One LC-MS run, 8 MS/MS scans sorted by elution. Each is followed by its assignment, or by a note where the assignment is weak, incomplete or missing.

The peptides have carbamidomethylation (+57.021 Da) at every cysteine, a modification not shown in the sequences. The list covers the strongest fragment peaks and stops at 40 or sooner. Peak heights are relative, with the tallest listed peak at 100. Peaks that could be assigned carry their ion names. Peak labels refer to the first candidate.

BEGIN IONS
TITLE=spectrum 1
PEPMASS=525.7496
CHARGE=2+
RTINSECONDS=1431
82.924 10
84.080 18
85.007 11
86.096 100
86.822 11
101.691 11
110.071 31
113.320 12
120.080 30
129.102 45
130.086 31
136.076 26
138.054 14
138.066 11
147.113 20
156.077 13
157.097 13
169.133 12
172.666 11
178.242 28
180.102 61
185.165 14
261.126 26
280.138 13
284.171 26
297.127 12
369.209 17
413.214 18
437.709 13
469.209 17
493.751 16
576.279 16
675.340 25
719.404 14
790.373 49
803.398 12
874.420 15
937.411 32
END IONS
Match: no peptide assigned
Neutral mass: 1049.485 Da

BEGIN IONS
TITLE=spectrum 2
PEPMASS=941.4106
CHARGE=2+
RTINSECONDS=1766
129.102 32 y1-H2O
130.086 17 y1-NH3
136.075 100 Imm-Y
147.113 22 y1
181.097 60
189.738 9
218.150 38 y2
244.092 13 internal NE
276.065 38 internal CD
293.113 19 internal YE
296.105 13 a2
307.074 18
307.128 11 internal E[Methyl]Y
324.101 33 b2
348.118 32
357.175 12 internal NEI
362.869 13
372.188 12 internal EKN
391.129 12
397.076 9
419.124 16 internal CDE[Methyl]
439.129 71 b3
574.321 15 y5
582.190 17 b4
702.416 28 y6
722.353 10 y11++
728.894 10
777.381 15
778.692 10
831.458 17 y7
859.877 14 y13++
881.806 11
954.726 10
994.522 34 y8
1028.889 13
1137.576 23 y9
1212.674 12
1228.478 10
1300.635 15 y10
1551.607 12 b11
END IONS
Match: YCDE[Methyl]YE[Methyl]YEKNEIAK
P(correct): 0.90
Other candidates: n/a
Monoisotopic mass: 1880.8138 Da
Explained intensity: 72%
Neutral mass: 1880.807 Da
Residues whose order the peaks leave open: N10-E11

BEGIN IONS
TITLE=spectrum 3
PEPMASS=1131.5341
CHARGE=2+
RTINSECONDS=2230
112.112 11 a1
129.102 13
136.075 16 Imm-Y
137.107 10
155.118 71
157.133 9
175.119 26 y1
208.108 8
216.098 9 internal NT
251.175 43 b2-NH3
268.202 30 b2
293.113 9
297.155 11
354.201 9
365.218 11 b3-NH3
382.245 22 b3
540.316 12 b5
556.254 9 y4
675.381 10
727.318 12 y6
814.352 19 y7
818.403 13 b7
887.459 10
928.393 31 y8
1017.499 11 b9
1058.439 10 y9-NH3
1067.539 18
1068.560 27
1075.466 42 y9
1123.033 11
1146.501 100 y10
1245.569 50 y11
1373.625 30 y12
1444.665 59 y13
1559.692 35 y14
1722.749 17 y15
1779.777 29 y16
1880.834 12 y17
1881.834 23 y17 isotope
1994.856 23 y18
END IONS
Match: [Delta:H(2)C(2)]-LKNTGYDAQVAFNSGNSMYR
P(correct): 0.80
Other candidates: n/a
Neutral mass: 2261.054 Da

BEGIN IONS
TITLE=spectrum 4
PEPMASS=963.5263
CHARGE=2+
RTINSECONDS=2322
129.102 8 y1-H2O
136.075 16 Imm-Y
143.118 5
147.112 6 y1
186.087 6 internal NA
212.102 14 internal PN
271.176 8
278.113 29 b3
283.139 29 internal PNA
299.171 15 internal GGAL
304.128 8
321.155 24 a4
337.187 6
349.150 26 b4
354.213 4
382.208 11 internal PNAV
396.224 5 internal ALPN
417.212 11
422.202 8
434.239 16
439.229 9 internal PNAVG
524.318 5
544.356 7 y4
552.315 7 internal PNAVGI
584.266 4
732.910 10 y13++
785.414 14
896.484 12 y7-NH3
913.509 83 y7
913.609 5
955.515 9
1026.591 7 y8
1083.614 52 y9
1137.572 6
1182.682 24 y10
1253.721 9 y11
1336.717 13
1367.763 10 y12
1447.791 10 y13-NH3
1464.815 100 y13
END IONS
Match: YGGALPNAVGIPE[Methyl]EQLRK
P(correct): 0.45
Other candidates: YGGALPNAVGIPEE[Methyl]QLRK, 0.45
The peaks do not settle the modification site.
Organism: Prevotella intermedia
Neutral mass: 1925.038 Da

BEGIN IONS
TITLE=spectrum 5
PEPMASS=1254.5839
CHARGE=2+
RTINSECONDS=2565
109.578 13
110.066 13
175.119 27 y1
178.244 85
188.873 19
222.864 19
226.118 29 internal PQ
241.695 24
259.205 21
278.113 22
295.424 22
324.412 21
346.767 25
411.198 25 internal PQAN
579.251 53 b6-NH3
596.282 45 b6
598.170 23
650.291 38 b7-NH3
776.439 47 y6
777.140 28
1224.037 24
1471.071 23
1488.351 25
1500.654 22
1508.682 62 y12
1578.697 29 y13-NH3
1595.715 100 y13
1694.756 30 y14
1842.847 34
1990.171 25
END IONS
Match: APQANNAFVSP[Oxidation]EM[Oxidation]NNDFVQNLR
P(correct): 0.35
Other candidates: n/a
Neutral mass: 2507.153 Da

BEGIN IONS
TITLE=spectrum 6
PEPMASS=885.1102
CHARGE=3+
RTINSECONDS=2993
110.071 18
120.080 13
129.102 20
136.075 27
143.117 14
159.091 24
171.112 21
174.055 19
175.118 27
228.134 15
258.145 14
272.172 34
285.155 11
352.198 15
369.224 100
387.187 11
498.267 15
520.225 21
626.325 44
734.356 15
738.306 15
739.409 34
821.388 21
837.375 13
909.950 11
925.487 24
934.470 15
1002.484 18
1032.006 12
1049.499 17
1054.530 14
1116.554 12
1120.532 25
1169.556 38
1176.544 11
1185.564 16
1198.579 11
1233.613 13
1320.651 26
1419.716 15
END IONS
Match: no confident match
Neutral mass: 2652.309 Da

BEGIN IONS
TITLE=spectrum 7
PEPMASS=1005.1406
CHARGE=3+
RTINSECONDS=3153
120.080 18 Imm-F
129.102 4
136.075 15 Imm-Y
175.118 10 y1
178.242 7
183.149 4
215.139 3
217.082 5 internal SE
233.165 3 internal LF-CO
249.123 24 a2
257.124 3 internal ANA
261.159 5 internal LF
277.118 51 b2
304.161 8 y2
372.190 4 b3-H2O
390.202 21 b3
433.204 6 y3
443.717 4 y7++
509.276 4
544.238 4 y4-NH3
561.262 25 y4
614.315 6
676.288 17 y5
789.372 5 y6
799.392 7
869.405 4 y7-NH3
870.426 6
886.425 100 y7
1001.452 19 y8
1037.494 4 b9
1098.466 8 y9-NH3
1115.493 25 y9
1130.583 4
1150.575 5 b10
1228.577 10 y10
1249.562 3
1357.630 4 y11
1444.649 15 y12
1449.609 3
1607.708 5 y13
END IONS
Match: FELFAN[Deamidated]GKEIANAYSELNDPIDQEER
P(correct): 0.55
Other candidates: n/a
Neutral mass: 3012.400 Da

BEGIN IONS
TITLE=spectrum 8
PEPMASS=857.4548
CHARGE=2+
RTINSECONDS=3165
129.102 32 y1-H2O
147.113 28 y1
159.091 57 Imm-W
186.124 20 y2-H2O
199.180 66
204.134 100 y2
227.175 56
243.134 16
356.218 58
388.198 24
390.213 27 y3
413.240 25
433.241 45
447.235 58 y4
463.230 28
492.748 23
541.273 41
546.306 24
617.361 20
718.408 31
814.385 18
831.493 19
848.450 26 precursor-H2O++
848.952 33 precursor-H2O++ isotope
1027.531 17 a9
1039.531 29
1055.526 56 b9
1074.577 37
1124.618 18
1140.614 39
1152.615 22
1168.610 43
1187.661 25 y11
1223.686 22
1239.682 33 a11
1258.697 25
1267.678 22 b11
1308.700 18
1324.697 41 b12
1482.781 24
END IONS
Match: [Formyl]-INRDWAIGTVLGWGK
P(correct): 0.25
Other candidates: INRDWAIGT[Formyl]VLGWGK, 0.05
The peaks do not settle the modification site.
Neutral mass: 1712.895 Da

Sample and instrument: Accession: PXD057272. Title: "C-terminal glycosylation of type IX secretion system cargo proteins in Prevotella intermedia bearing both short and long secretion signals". Derived from Prevotella intermedia ATCC 25611 = DSM 20706. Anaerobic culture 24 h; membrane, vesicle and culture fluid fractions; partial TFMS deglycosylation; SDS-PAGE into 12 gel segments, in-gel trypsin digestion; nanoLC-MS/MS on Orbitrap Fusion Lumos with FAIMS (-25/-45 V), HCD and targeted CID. The digestion used trypsin. Measured on Orbitrap Fusion Lumos.